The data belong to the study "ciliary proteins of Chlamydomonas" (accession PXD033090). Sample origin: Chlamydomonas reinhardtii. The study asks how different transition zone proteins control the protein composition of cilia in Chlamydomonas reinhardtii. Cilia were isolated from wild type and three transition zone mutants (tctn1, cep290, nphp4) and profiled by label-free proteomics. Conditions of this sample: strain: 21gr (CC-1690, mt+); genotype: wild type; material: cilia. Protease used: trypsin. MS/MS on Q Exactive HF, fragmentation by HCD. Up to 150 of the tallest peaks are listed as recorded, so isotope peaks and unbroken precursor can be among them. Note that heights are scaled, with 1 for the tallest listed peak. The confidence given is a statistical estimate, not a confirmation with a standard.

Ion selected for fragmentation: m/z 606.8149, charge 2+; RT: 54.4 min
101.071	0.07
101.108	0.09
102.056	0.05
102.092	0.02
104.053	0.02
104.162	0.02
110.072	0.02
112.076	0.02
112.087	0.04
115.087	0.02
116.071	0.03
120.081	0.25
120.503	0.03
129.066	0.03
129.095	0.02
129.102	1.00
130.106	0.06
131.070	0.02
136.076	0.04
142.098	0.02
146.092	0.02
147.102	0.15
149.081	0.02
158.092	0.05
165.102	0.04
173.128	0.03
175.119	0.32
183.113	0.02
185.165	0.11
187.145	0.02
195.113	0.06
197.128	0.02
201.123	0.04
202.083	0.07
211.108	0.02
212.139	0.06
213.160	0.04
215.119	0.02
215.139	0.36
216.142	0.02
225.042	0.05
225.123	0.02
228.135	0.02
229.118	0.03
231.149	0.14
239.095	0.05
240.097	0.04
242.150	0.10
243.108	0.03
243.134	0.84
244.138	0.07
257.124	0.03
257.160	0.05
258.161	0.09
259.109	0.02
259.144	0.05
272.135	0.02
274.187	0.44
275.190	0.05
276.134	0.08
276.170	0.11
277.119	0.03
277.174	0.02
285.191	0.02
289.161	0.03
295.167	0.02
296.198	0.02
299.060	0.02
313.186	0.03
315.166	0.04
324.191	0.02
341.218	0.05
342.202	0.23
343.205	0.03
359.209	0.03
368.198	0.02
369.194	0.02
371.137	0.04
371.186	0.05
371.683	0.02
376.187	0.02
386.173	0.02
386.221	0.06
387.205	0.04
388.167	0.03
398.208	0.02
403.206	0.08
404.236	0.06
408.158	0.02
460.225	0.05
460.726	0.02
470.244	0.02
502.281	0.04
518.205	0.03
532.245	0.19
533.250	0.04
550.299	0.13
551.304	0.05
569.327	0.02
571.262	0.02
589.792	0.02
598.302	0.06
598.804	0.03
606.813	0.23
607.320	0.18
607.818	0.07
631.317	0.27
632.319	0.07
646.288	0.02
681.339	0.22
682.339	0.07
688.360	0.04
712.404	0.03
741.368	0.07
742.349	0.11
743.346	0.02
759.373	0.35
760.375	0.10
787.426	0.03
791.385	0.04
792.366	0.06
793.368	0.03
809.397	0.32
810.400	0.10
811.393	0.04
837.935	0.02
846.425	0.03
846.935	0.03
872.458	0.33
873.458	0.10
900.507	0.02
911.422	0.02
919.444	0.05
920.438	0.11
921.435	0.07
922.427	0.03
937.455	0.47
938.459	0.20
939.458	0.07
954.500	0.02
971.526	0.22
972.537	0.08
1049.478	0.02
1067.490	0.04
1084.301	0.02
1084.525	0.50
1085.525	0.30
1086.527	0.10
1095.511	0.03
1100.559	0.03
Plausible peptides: {"KFQQMFEVR": "99%"}
Molecular formula: C55H85N15O14S
Theoretical neutral mass: 1211.6121 Da
Mass error: +2.6 ppm
Bond coverage: 7 of 8
Taxon: Chlamydomonas reinhardtii
Neutral mass: 1211.615 Da
Marked peaks: imm(Q) 101.071, a1 101.108, imm(E) 102.056, imm(M) 104.053, imm(R-NH3) 112.087, imm(F) 120.081, y1-NH3 158.092, y1 175.119, y2-NH3 257.160, b2-H2O 258.161, b2-NH3 259.144, y2 274.187, y2 M+1 275.190, b2 276.170, b2 M+1 277.174, internal FEV 376.187, b3-H2O 386.221, b3-NH3 387.205, internal QQM 388.167, internal MFE 408.158, y7-H2O++ 460.225, y7-H2O++ M+1 460.726, y4 550.299, y4 M+1 551.304, prec-NH3++ 598.302, prec-NH3++ M+1 598.804, prec++ 606.813, prec++ M+1 607.320, prec++ M+2 607.818, y5 681.339, y5 M+1 682.339, y6-H2O 791.385, y6-NH3 792.366, y6-NH3 M+1 793.368, y6 809.397, y6 M+1 810.400, y7-H2O 919.444, y7-NH3 920.438, y7-NH3 M+1 921.435, y7 937.455, y7 M+1 938.459, y7 M+2 939.458, y8-NH3 1067.490, y8 1084.525, y8 M+1 1085.525, y8 M+2 1086.527